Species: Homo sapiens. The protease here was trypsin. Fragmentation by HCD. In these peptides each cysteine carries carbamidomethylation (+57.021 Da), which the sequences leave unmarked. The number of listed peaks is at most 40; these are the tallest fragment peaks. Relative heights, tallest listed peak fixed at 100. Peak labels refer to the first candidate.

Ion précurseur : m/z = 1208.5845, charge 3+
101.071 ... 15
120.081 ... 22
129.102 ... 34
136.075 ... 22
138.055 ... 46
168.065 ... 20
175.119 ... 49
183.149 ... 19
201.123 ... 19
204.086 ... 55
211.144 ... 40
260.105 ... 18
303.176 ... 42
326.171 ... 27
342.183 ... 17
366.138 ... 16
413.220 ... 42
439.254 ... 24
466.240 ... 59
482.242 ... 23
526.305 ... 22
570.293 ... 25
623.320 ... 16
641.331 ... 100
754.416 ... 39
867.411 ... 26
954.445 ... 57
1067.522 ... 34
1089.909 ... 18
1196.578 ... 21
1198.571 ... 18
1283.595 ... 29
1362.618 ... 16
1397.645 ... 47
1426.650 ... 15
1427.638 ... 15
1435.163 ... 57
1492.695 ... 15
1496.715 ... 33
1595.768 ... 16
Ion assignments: [(175.119, "y1"), (303.176, "y2"), (466.240, "y3"), (867.411, "y6"), (954.445, "y7"), (1067.522, "y8"), (1196.578, "y9"), (1283.595, "y10"), (1397.645, "y11"), (1496.715, "y12"), (1595.768, "y13"), (1435.163, "y23^2+"), (326.171, "b3"), (439.254, "b4"), (570.293, "b5"), (641.331, "b6"), (754.416, "b7"), (1426.650, "y23-NH3^2+"), (201.123, "a2"), (183.149, "int LP-CO"), (211.144, "int LP"), (342.183, "int PLM"), (413.220, "int PLMA"), (526.305, "int PLMAL"), (101.071, "imm. Q"), (120.081, "imm. F"), (136.075, "imm. Y")]
Potential peptides:
- DLPLMALPPCHALCQFYVVNSELSCQLYQR as its M+1 isotope - strong, 90%
Chemical formula: C160H248N42O46S4
Monoisotopic mass: 3621.7241 Da
Bond coverage: 16 of 29
Protein: Thymidylate synthase (TYMS, P04818)
Organism: Homo sapiens
Precursor neutral mass: 3622.732 Da (M+1 peak)
Order taken from the database: D1-P3, P8-Y17, C25-L27